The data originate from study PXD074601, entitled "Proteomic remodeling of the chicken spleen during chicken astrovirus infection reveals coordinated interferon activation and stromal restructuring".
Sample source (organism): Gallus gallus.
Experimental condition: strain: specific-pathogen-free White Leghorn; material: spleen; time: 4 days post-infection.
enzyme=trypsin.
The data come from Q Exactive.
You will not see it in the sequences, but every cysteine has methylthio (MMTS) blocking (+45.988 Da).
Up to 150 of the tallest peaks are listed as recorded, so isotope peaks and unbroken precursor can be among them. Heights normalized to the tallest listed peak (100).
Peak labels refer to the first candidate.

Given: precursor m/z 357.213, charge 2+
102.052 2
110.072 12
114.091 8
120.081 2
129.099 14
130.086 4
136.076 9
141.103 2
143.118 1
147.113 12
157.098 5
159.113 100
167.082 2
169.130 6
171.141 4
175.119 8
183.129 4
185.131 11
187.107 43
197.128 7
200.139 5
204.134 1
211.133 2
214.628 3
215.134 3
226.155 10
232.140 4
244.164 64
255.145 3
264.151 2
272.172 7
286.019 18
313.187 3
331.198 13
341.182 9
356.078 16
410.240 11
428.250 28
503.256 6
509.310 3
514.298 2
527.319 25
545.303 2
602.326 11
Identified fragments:
ion	m/z
y1	147.113
y2	244.164
y4	428.250
y4^2	214.628
y5	527.319
b2	187.107
y1-17	130.086
y2-18	226.155
y4-18	410.240
y5-18	509.310
a2	159.113
Possible identities:
1. SVVSPPK (0.70)
2. SVVPSPK (0.20)